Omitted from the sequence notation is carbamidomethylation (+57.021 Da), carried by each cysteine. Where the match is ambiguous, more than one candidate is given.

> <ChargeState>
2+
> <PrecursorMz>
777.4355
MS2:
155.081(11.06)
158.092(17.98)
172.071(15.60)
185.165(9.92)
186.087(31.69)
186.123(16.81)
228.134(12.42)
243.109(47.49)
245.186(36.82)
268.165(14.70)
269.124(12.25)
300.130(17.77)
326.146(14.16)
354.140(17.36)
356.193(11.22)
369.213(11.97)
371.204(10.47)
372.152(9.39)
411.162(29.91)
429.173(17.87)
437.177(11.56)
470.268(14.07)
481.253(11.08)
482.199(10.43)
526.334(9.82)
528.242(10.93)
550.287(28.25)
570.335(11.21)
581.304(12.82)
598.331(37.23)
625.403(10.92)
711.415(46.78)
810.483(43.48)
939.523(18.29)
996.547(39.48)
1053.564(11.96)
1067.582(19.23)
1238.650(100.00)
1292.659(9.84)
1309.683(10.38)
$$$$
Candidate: NAGKQVLVEGANGALL (99%)
Bonds covered: 11 of 15 | From protein: Adenylosuccinate synthetase (adss-1, P91134) | Location: 244-259 | Observed mass: 1552.856 Da | Specificity: one end was not made by the enzyme
Identified fragments: y(2) = 245.186; b(2) = 186.087; b(3) = 243.109; b(4) = 371.204; b(6) = 598.331; b(7) = 711.415; b(8) = 810.483; b(9) = 939.523; b(9)^2 = 470.268; b(10) = 996.547; b(11) = 1067.582; b(13) = 1238.650; b(14) = 1309.683; b(5)-H2O = 481.253; b(6)-NH3 = 581.304; b(14)-NH3 = 1292.659; a(2) = 158.092; a(6) = 570.335; int. NG = 172.071; int. GK = 186.123; int. QV = 228.134; int. GANG = 300.130; int. NGAL = 356.193; int. EGAN = 372.152

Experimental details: Sample source (organism): Caenorhabditis elegans. Sample details: strain: syp-4::ha(ie29); gfp::cosa-1(meIs8); genotype: HA-tagged SYP-4, GFP-tagged COSA-1; material: meiotic nuclei from germline; time: young adult (48 hours after L1); medium: peptone-enriched nematode growth medium with E. coli OP50; treatment: bait: anti-HA antibody (SYP-4::HA); extract: anti-HA immunoprecipitation, in-gel digestion. The proteins were cleaved with chymotrypsin.